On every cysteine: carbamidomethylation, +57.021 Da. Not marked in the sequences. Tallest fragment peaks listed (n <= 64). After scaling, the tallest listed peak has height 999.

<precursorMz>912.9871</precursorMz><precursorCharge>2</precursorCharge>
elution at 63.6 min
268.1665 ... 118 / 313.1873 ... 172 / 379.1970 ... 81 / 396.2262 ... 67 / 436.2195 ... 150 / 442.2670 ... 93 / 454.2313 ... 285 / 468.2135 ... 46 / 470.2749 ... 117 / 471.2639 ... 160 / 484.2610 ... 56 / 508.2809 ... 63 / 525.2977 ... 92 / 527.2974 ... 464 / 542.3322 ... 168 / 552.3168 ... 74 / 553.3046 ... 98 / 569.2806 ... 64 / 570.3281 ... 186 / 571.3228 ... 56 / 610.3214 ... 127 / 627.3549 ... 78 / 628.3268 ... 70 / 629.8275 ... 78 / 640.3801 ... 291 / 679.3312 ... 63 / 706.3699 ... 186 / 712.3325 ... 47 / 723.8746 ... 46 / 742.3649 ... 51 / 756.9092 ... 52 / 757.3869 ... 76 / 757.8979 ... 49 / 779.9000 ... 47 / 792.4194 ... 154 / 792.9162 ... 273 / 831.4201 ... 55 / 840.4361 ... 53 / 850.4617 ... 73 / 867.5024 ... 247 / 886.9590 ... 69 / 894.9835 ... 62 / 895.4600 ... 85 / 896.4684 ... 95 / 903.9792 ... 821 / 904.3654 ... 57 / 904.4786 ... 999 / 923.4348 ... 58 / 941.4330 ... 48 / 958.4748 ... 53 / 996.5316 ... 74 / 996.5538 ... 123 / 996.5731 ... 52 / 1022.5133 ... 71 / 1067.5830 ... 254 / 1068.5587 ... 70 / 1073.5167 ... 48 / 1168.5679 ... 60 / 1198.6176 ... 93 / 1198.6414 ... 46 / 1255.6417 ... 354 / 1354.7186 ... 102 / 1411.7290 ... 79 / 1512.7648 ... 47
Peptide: QLATGVGMAENLIGHVSK (prob. 99%)
Modifications: none
Theoretical neutral mass: 1823.9564 Da
Matched intensity: 77%
Bonds covered: 12 of 17
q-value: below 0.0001
Neutral mass: 1823.960 Da
Order not fixed by the main ion series: Q1-L2, N11-L12, H15-K18
Ion assignments:
313.1873	b_3
396.2262	b_4-18
454.2313	b_5-17
470.2749	y_4
471.2639	b_5
525.2977	y_10-18^2
527.2974	y_5
542.3322	a_6
552.3168	b_6-18
553.3046	b_6-17
570.3281	b_6
610.3214	b_7-17
627.3549	b_7
628.3268	y_12^2
640.3801	y_6
706.3699	y_14^2
756.9092	y_15^2
792.4194	y_16^2
792.9162	y_16^2 iso1
831.4201	b_17-17^2
840.4361	y_17-17^2
850.4617	y_8-17
867.5024	y_8
903.9792	precursor-18^2
904.4786	precursor-17^2
941.4330	b_10-17
958.4748	b_10
996.5538	y_9
1067.5830	y_10
1168.5679	b_12-17
1198.6176	y_11
1255.6417	y_12
1354.7186	y_13
1411.7290	y_14
1512.7648	y_15

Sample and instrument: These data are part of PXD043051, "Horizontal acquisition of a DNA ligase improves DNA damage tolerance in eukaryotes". Sample species: Adineta vaga. Conditions of this sample: material: whole animal soluble protein extract. Proteolysis: trypsin. For these measurements the instrument was timsTOF Pro.